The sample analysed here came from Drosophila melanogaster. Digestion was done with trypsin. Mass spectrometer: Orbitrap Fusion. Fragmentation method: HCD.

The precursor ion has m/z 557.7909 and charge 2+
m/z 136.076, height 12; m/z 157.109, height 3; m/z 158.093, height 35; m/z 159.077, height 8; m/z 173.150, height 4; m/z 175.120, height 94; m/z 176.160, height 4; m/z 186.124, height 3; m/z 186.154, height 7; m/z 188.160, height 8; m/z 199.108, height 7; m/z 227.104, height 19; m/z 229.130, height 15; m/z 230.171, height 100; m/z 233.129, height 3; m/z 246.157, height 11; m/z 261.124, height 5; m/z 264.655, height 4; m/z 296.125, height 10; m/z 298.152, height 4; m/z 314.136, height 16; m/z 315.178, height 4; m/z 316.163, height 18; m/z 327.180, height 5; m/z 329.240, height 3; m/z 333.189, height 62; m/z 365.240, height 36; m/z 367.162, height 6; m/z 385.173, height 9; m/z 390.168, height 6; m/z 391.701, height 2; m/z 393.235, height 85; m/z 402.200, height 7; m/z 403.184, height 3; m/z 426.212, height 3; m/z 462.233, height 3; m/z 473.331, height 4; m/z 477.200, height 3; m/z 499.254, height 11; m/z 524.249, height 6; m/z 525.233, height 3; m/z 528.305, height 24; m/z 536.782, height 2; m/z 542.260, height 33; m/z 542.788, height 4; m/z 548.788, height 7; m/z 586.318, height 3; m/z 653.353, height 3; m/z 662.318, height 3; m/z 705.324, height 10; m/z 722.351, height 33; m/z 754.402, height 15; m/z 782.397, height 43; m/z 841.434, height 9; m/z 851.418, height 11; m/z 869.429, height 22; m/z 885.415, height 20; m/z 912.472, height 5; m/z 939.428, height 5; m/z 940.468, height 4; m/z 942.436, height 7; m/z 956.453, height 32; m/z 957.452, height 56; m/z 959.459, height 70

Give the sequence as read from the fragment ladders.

Precursor at m/z 557.7909 and 2+, hence neutral mass 1113.567 Da.

y series | from C-terminus | start H2O + H+ (19.018):
y1 175.120: +156.102 = R
y2 246.157: +71.037 = A
y3 333.189: +87.032 = S
y4 462.233: +129.044 = E
y6 722.351: +260.118 = perhaps L/I + M(+15.99), or P + Y (order unknown)
Remainder from the last y ion to MH+: 392.22 = Y with the terminal +229.16

b ions read from the N-terminal end; the starting point is a proton (1.007):
b1 393.235: +392.228 = Y with the terminal +229.16
b3 653.353: +260.118 = perhaps L/I + M(+15.99), or P + Y (order unknown)
b4 782.397: +129.044 = E
b5 869.429: +87.032 = S
b6 940.468: +71.039 = A
From the last b ion up to MH+ less water: 156.10 = R

What the steps support is [TMT6plex]-Y[260.118 Da]ESAR; they leave the rest open.

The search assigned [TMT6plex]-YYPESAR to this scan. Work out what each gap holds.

YP weighs 260.116, for the gap of 260.118.
Its calculated mass is 1113.566 Da, and the precursor gives 1113.567.

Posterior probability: 98%
Identified fragments:
| m/z | ion |
|---|---|
| 136.076 | immonium Y |
| 157.109 | y1-H2O |
| 158.093 | y1-NH3 |
| 159.077 | internal-SA |
| 175.120 | y1 |
| 199.108 | internal-PE-CO |
| 227.104 | internal-PE |
| 229.130 | y2-NH3 |
| 230.171 | whole tag |
| 233.129 | internal-YP-CO |
| 246.157 | y2 |
| 261.124 | internal-YP |
| 296.125 | internal-PES-H2O |
| 314.136 | internal-PES |
| 315.178 | y3-H2O |
| 316.163 | y3-NH3 |
| 333.189 | y3 |
| 365.240 | a1 |
| 385.173 | internal-PESA |
| 390.168 | internal-YPE |
| 393.235 | b1 |
| 462.233 | y4 |
| 477.200 | internal-YPES |
| 528.305 | a2 |
| 542.260 | y5-NH3 |
| 548.788 | parent-H2O++ |
| 653.353 | b3 |
| 705.324 | y6-NH3 |
| 722.351 | y6 |
| 754.402 | a4 |
| 782.397 | b4 |
| 841.434 | a5 |
| 851.418 | b5-H2O |
| 869.429 | b5 |
| 912.472 | a6 |
| 940.468 | b6 |